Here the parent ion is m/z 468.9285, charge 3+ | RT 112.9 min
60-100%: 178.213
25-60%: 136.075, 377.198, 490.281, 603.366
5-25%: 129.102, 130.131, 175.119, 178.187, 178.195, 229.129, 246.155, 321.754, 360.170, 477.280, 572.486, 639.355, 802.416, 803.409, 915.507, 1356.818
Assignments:
y1 +R	175.119
y2 +A	246.155
y3 +M	377.198
y4 +I	490.281
y5 +L	603.366
b5	639.355
b6 +Y	802.416
b7 +L	915.507
y2-NH3	229.129
y3-NH3	360.170
immonium Y	136.075
First choice: KLSFYYLIMAR 0.99
Elemental formula: C68H105N15O15S | Calculated mass: 1403.7635 Da | Precursor mass error: +0.1 ppm | Bonds covered: 6 of 10 | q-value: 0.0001 | Neutral mass: 1403.764 Da | Order taken from the database: K1-Y5

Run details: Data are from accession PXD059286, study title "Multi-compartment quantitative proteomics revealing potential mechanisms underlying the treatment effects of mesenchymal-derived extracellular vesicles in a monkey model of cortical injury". The sample derives from Macaca mulatta. Sample conditions: material: depleted plasma; health: cortical injury of primary motor cortex; time: 14 days after injury (before second infusion). The proteins were cleaved with trypsin. The measurements used Orbitrap Fusion Lumos as the mass spectrometer and HCD for fragmentation.